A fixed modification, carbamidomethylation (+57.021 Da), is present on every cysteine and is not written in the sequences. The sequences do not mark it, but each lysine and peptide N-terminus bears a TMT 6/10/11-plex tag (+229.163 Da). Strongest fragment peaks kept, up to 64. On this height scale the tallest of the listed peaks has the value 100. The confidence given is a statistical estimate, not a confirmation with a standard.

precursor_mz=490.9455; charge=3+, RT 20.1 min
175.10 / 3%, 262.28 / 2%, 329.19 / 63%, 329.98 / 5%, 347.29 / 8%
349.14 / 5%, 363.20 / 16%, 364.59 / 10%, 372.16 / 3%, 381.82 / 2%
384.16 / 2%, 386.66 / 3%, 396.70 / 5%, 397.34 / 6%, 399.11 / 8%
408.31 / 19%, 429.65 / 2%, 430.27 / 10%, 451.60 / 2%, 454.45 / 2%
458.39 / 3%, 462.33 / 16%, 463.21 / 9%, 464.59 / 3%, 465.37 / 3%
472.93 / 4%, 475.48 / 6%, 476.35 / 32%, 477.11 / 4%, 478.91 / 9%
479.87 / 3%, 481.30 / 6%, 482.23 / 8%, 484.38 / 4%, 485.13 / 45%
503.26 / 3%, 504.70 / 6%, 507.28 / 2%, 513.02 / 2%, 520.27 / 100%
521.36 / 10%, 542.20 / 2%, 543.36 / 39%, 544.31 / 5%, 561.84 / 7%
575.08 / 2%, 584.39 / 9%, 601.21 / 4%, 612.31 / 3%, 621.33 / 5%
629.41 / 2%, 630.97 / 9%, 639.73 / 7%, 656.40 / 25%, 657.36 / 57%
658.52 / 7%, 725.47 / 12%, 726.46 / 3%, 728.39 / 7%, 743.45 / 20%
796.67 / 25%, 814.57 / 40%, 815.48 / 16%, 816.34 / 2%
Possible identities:
1. SILISAHGNSSR	0.99
Molecular formula: C59[13C]4H108N19[15N]O20 | Theoretical neutral mass: 1469.8153 Da | Error: -0.4 ppm | Intensity explained: 68% | Backbone bonds with an ion: 10 of 11 | Protein match: Bisphosphoglycerate mutase (Bpgm, P15327) | Location: 182-193 | Species: Mus musculus
Peak assignments:
175.10 y1
262.28 y2
329.19 y6++
349.14 y3
364.59 y7++
430.27 b2
463.21 y4
476.35 b7++
485.13 p-H2O+++
503.26 y5-NH3
520.27 y5
543.36 b3
544.31 b3 isotope
561.84 b9++
656.40 b4
657.36 y6
658.52 y6 isotope
725.47 b5-H2O
726.46 b5-H2O isotope
728.39 y7
743.45 b5
814.57 b6
815.48 b6 isotope

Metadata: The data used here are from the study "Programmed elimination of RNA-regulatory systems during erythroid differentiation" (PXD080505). Species in the dataset: Homo sapiens and Mus musculus. Experimental condition: material: sorted blood reticulocytes; method: TMT multiplexed, SPS-MS3 with FAIMS; fraction: BPRP fraction 10. Proteins were cut into peptides with trypsin. The data were collected using CID fragmentation. Fragment masses are of low resolution, good to about 0.5 m/z.